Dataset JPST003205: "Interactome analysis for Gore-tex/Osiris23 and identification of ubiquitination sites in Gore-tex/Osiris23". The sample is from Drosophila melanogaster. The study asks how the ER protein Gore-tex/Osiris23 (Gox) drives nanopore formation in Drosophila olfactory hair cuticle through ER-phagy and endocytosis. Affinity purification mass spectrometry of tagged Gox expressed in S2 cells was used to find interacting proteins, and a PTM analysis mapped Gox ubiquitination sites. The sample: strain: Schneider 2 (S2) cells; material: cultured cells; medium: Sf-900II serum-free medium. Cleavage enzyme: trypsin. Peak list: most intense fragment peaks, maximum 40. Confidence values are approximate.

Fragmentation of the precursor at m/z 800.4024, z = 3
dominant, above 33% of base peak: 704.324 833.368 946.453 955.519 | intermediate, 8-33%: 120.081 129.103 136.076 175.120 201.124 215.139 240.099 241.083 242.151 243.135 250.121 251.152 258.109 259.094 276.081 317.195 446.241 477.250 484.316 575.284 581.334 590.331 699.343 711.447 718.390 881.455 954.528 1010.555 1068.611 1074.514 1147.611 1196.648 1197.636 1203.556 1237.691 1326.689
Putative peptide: KLELNIQDLEEQLEEEEAAR
Confidence: 0.99
Alternative assignments: none close
Mods: none
Elemental formula: C101H167N27O40
Calculated monoisotopic mass: 2398.1864 Da
Bonds covered: 12 of 19
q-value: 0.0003
Measured neutral mass: 2398.185 Da
Identified fragments: y_1 at 175.120, y_3 at 317.195, y_4 at 446.241, y_5 at 575.284, y_6 at 704.324, y_7 at 833.368, y_8 at 946.453, y_9 at 1074.514, y_10 at 1203.556, b_4 at 484.316, b_6 at 711.447, b_8 at 954.528, b_10 at 1196.648, b_5-17 at 581.334, int. LE-28 at 215.139, int. EQ-18 at 240.099, int. EE-18 at 241.083, int. IQ at 242.151, int. LE at 243.135, int. EQ at 258.109, int. EE at 259.094